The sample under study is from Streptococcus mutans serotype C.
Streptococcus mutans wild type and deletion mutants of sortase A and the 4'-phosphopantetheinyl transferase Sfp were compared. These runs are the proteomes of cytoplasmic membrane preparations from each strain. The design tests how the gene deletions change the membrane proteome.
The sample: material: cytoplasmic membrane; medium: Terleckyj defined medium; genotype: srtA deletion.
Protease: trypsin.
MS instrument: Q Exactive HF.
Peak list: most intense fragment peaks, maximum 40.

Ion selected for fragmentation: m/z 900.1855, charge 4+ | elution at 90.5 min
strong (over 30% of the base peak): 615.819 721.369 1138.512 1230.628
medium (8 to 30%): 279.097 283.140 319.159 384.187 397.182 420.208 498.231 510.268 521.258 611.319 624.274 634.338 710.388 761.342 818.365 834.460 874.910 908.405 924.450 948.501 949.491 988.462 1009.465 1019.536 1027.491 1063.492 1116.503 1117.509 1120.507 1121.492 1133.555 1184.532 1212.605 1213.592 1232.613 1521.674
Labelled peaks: y3 +DGK 319.16 | y4 +T 420.21 | y5 +T 521.26 | y6 +L 634.34 | y7 +S 721.37 | y8 +L 834.46 | y9 +N 948.50 | y10 +A 1019.54 | y10 2+ 510.27 | y12 +PN 1230.63 | y12 2+ 615.82 | b5 624.27 | b8 +GNL 908.41 | b9 +T 1009.47 | b10 +E 1138.51 | b14 1521.67 | b14 2+ 761.34 | b15 2+ +N 818.37 | b16 2+ +L 874.91 | b17 2+ +V 924.45 | b19 2+ +YD 1063.49 | y12-H2O 1212.61 | y12-NH3 1213.59 | b10-H2O 1120.51 | b10-NH3 1121.49 | int. YD 279.10 | int. PNA 283.14 | int. PSAQ 384.19 | int. PNAN 397.18 | int. PSAQN 498.23
Ranked matches:
1. HKNEDGNLTEPSAQNLVYDLEPNANLSLTTDGK: almost certain, 99%
PTMs: none | Calculated mass: 3596.7231 Da | Precursor error: -2.8 ppm | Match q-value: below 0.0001 | Residues the ladder does not order: H1-D5, G6-L8, P11-Q14, Y18-D19, L20-E21, P22-N23, D31-K33